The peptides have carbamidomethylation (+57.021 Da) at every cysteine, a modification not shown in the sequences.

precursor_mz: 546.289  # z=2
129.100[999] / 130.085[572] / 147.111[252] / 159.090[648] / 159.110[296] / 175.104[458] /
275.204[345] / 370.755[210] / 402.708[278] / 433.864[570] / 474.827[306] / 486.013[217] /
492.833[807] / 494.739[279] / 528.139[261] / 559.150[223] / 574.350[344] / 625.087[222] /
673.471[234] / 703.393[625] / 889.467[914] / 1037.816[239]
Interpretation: TTWEEGLKK (near certain)
Protein's organism: Arabidopsis thaliana
Ion assignments:
129.100  y1-H2O
130.085  y1-NH3
147.111  y1
159.090  imm. W
175.104  a2
275.204  y2
574.350  y5
703.393  y6
889.467  y7

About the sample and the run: This sample is of Arabidopsis thaliana origin. The digestion used trypsin. Recorded with HCD fragmentation (instrument: Orbitrap Exploris 480).